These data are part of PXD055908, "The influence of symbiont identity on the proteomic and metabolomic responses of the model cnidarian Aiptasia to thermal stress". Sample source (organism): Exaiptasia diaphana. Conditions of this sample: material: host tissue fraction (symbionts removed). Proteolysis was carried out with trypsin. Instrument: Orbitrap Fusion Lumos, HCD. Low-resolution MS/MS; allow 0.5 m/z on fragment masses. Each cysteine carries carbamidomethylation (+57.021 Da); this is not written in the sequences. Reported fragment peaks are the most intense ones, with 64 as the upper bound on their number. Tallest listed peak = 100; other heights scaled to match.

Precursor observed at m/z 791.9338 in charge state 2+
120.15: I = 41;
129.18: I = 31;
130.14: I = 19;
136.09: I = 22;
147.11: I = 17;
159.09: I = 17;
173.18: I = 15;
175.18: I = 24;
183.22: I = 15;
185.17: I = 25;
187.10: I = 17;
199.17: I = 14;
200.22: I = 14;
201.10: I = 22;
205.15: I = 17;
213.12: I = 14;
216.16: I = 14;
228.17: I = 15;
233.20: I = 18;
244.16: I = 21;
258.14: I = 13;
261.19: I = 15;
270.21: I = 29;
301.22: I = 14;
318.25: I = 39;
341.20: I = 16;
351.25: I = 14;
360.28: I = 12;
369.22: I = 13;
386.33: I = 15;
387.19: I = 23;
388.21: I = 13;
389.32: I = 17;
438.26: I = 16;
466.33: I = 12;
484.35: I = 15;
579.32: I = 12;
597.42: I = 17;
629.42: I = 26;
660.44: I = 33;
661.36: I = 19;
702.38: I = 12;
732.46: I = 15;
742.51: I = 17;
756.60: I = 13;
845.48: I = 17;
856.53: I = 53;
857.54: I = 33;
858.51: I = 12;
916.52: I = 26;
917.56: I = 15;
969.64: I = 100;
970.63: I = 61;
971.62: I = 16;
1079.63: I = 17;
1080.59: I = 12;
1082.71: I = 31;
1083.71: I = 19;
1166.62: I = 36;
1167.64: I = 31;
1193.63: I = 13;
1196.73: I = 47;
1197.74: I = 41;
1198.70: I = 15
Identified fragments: 147.11 (y1 +K) | 351.25 (y3 +GF) | 660.44 (y6 +PVL) | 845.48 (y8 +NA) | 916.52 (y9 +A) | 1079.63 (y10 +Y) | 1166.62 (y11 +S) | 205.15 (b2 +FG) | 318.25 (b3 +L) | 129.18 (y1-H2O) | 187.10 (b2-H2O) | 389.32 (a4) | 136.09 (Y immonium) | 917.56 (y9 13C) | 1080.59 (y10 13C) | 1167.64 (y11 13C)
Interpretation: FGLVSYANAPVLGFK
Confidence: near certain, 99%
Modifications: none
Theoretical neutral mass: 1581.8555 Da
Mass error: -1.6 ppm
Explained intensity: 25%
Bond coverage: 9 of 14
Protein match: Uncharacterized protein (A0A913YK56)
Residues whose order the peaks leave open: F1-G2, N8-A9, P10-L12, G13-F14